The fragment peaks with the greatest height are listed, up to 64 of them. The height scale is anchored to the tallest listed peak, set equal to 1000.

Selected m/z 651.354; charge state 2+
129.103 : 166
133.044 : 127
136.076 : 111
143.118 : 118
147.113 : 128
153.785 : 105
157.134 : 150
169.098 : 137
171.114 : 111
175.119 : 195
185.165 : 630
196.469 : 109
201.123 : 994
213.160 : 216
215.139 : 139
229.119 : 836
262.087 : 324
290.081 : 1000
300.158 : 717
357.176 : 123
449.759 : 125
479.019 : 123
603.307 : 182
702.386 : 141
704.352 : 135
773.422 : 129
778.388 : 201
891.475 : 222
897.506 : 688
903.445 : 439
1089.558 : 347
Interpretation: IVTTNAVADLER
Posterior probability: 0.90
PTMs: none | Chemical formula: C55H96N16O20 | Calculated monoisotopic mass: 1300.6987 Da | Backbone bonds with an ion: 5 of 11 | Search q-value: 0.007 | Order taken from the database: I1-V2, T3-N5, A8-E11
Ion assignments:
129.103 : 166 ?
133.044 : 127 ?
136.076 : 111 ?
143.118 : 118 ?
147.113 : 128 ?
153.785 : 105 ?
157.134 : 150 ?
169.098 : 137 ?
171.114 : 111 ?
175.119 : 195 y1
185.165 : 630 a2
196.469 : 109 ?
201.123 : 994 ?
213.160 : 216 b2
215.139 : 139 ?
229.119 : 836 ?
262.087 : 324 ?
290.081 : 1000 ?
300.158 : 717 int. ADL
357.176 : 123 int. AVAD
449.759 : 125 ?
479.019 : 123 ?
603.307 : 182 y5
702.386 : 141 y6
704.352 : 135 ?
773.422 : 129 y7
778.388 : 201 ?
891.475 : 222 ?
897.506 : 688 ?
903.445 : 439 ?
1089.558 : 347 y10

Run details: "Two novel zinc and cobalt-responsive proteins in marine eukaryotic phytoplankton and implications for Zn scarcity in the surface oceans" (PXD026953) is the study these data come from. Recorded for this sample: organism: Thalassiosira pseudonana; strain: CCMP1335; material: whole cells; treatment: zinc added (no cobalt); time: log phase; medium: EDTA-buffered trace metal seawater medium. Digestion of the proteins employed trypsin. These spectra were measured on Q Exactive.